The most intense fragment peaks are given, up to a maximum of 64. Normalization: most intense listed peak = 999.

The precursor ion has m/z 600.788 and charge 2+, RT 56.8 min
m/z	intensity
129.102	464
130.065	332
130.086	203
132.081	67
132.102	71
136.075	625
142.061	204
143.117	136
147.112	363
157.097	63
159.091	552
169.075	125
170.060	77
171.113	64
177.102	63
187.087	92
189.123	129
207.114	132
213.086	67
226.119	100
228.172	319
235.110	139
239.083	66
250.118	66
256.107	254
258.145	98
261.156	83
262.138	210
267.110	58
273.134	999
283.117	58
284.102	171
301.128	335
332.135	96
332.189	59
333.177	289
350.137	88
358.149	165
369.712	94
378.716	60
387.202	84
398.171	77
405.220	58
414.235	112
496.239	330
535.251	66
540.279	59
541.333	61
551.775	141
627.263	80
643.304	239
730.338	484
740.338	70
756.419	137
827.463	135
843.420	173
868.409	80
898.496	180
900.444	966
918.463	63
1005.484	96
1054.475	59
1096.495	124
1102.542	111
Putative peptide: NWGLSFYADK (prob. 99%)
Modifications: none
Calculated mass: 1199.5611 Da
Intensity explained: 61%
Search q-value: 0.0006
From protein: Alpha-1-acid glycoprotein 2 (ORM2, P19652)
Residues: 139-148
Species: Homo sapiens
Neutral mass: 1199.561 Da
Ion assignments: 129.102 = y1-H2O, 130.086 = y1-NH3, 136.075 = immonium Y, 143.117 = internal-GL-CO, 147.112 = y1, 159.091 = immonium W, 171.113 = internal-GL, 258.145 = internal-GLS, 262.138 = y2, 273.134 = a2, 283.117 = b2-H2O, 284.102 = b2-NH3, 301.128 = b2, 333.177 = y3, 358.149 = b3, 398.171 = internal-SFY, 496.239 = y4, 535.251 = y9-NH3²⁺, 643.304 = y5, 730.338 = y6, 843.420 = y7, 900.444 = y8

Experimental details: The sample analysed here came from Homo sapiens. Protease for the digest: trypsin. The fragments were produced by HCD.